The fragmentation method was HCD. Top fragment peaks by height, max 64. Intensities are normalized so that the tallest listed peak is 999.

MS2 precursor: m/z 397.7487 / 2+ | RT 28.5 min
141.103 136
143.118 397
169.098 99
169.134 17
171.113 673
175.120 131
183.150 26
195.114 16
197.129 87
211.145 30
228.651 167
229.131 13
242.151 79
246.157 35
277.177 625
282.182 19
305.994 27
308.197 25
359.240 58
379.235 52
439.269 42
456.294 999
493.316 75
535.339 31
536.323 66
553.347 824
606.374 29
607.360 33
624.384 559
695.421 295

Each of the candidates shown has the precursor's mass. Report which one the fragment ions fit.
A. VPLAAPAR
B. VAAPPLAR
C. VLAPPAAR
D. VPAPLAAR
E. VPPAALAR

B, peptide VAAPPLAR. Count of matched b and y ions: 4 for A, 11 for B, 3 for C, 4 for D and 5 for E.

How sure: 0.99
Assignments:
456.294 y4
553.347 y5
171.113 b2
277.177 y5^2
624.384 y6
143.118 a2
695.421 y7
228.651 y4^2
141.103 internal-AP-28
175.120 y1
169.098 internal-AP
242.151 b3
536.323 y5-17
359.240 y3
379.235 internal-APPL
439.269 y4-17
246.157 y2
607.360 y6-17
211.145 internal-PL
183.150 internal-PL-28
308.197 internal-PPL
282.182 internal-PLA
195.114 internal-PP
229.131 y2-17